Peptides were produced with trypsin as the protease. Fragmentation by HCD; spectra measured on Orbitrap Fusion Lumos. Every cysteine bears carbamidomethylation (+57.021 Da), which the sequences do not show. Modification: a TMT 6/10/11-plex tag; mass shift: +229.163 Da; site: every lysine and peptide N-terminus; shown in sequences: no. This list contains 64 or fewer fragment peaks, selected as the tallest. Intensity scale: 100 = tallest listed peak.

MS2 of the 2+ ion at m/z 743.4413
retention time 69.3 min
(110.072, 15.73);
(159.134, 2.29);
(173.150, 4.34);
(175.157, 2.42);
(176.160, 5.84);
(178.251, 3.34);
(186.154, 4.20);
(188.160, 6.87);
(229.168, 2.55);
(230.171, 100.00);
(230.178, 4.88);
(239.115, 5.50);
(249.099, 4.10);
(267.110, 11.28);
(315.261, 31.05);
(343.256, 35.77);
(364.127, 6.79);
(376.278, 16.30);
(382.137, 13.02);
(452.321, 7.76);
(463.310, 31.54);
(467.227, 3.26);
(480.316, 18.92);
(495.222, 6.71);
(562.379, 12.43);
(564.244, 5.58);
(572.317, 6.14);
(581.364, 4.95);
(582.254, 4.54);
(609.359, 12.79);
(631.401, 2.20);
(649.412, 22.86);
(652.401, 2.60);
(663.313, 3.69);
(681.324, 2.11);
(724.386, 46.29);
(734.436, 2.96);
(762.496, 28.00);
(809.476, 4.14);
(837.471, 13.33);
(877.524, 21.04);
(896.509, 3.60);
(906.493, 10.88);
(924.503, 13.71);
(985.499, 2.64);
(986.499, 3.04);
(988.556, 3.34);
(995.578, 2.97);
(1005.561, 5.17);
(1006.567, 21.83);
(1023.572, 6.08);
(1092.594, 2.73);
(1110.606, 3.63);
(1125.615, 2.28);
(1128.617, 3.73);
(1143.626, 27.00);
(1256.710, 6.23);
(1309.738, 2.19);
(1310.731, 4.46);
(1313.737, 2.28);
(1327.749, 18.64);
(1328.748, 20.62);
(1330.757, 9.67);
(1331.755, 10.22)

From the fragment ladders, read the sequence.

Neutral mass 1484.868 Da (precursor m/z 743.4413, 2+).

y series, read from the C-terminus, beginning at water plus a proton (19.018):
y1 376.278: +357.260 = K(+229.16)
y2 463.310: +87.032 = S
y3 562.379: +99.069 = V
y4 649.412: +87.033 = S
y5 762.496: +113.084 = L/I
y6 877.524: +115.028 = D
y7 1006.567: +129.043 = E
y8 1143.626: +137.059 = H
Last y ion to whole peptide (MH+): 342.25 = L/I with the terminal +229.16

For the b series, read from the N-terminus and start from a proton (1.007):
b1 343.256: +342.249 = L/I with the terminal +229.16
b2 480.316: +137.060 = H
b3 609.359: +129.043 = E
b4 724.386: +115.027 = D
b5 837.471: +113.085 = L/I
b6 924.503: +87.032 = S
b7 1023.572: +99.069 = V
b8 1110.606: +87.034 = S
End of the b ladder to MH+ - H2O: 357.26 = K(+229.16)

So the match is IHEDLSVSK, and its mass works out to 1484.860 Da. These steps cannot tell L from I.

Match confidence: secure, 99%
Annotation: 230.17: intact tag; 724.39: b4; 343.26: b1; 463.31: y2; 315.26: a1; 762.50: y5; 1143.63: y8; 649.41: y4; 1006.57: y7; 877.52: y6; 480.32: b2; 376.28: y1; 110.07: immonium H; 924.50: b6; 837.47: b5; 382.14: internal-HED; 609.36: b3; 562.38: y3; 267.11: internal-HE; 906.49: b6-18; 452.32: a2; 364.13: internal-HED-18; 495.22: internal-HEDL; 572.32: y8^2; 1023.57: b7; 239.12: internal-HE-28; 1005.56: b7-18; 581.36: a3; 809.48: a5; 249.10: internal-HE-18; 1110.61: b8; 896.51: a6; 988.56: y7-18; 995.58: a7; 734.44: prec-18^2; 1092.59: b8-18; 1125.62: y8-18; 631.40: y4-18